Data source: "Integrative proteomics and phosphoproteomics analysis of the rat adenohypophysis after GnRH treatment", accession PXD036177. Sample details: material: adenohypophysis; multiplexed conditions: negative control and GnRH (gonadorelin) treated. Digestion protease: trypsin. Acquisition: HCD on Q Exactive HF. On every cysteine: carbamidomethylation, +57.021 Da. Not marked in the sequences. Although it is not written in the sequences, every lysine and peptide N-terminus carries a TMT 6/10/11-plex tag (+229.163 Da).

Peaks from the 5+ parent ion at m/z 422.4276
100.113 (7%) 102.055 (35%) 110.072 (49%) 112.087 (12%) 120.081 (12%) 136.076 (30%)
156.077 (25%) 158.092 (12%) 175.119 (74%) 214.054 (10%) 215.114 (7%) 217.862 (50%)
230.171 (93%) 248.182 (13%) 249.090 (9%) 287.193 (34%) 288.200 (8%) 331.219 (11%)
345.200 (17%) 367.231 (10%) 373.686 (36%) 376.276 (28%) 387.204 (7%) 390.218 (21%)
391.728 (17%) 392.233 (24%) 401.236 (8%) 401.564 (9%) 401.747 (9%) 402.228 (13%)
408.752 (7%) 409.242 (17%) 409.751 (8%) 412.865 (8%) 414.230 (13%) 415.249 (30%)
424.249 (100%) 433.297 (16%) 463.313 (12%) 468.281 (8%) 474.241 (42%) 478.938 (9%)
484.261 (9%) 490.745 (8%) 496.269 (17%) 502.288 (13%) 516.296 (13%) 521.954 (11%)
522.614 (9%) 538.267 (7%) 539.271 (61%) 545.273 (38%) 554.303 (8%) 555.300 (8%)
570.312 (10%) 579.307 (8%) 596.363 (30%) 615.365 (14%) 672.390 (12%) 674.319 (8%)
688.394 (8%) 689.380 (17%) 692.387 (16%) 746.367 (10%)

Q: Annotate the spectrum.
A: 175.119 = y1 +R, 496.269 = y4 +SPH, 490.745 = y8++, 539.271 = y9++ +P, 478.938 = y10+++ +K, 521.954 = y11+++ +E, 345.200 = b1 +D, 474.241 = b2 +E, 545.273 = b3 +A, 674.319 = b4 +E, 516.296 = b5++ +K, 158.092 = y1-NH3, 102.055 = imm. E, 110.072 = imm. H, 112.087 = imm. R-NH3, 230.171 = intact tag

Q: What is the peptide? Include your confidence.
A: DEAEKPARPCSPHR
ID confidence: 99%

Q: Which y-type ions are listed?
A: y1, y4, y8, y9, y10 and y11.

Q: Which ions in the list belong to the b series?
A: b1, b2, b3, b4 and b5.